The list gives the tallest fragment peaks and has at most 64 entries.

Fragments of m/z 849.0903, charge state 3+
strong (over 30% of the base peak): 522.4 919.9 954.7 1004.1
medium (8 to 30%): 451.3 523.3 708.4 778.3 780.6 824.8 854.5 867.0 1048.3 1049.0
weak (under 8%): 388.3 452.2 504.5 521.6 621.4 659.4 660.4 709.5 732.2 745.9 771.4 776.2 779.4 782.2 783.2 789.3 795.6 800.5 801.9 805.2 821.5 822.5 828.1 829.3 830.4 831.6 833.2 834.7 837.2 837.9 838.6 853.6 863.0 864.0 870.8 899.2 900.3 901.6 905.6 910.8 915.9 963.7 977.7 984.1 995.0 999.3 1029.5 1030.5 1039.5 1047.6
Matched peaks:
451.3	y1
522.4	y2
708.4	y4
821.5	y5
771.4	b3
1029.5	b5
1048.3	b15++
452.2	y1 isotope
523.3	y2 isotope
709.5	y4 isotope
Proposed peptide: (tmtpro)-S(ph)WIEEQEM(ox)GSFLSVAK(tmtpro), 95%
Mods: a TMTpro tag on the N-terminus, phosphorylation on S1, oxidation on M8 and a TMTpro tag on K16
Molecular formula: C98[13C]14H176N21[15N]4O37PS
Precursor mass error: +0.9 ppm
Share of listed intensity explained: 26%
Bonds covered: 6 of 15
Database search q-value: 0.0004
Protein: Cytosol aminopeptidase (Lap3, Q9CPY7)
Protein positions: 238-253
Protein's organism: Mus musculus
Measured neutral mass: 2544.249 Da
Residues the ladder does not order: S1-I3, Q6-F11, S13-V14

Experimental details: The sample is from Mus musculus. Recorded for this sample: strain: Collaborative Cross strains (mixed in multiplex); material: kidney; treatment: fasted 6 hours; extract: Fe-NTA phosphopeptide enrichment; multiplexed samples: male and female mice of 58 Collaborative Cross strains plus pooled reference. Protease for the digest: trypsin. The fragmentation method was CID. MS2 resolution: low (0.5 m/z tolerance).